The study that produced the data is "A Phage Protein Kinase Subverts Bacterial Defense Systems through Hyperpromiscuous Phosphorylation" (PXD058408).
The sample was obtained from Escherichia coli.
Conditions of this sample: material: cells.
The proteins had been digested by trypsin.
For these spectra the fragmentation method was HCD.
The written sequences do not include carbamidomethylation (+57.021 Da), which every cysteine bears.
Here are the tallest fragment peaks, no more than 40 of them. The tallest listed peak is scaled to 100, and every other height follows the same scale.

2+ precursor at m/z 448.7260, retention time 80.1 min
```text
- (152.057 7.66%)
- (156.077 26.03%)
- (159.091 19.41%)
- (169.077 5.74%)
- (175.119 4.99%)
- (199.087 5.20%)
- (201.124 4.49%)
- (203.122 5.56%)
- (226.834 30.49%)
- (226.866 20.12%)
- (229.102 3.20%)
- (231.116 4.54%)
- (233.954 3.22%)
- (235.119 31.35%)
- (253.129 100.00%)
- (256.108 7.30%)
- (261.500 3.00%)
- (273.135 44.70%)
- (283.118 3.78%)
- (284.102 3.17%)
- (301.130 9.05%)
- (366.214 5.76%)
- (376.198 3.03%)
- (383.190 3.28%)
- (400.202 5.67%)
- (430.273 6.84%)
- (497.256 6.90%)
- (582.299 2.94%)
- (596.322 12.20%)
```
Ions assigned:
156.077  y1
159.091  immonium W
203.122  int(VM-CO)
231.116  int(VM)
235.119  y2-H2O
253.129  y2
273.135  a2
283.118  b2-H2O
284.102  b2-NH3
301.130  b2
366.214  y3
400.202  b3
497.256  y4
596.322  y5
Candidate sequences: {"NWVMIPH": 0.99}
Share of listed intensity explained: 71% | Bonds covered: 5 of 6 | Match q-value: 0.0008 | Species: Escherichia coli | Peptide ends: one end was not made by the enzyme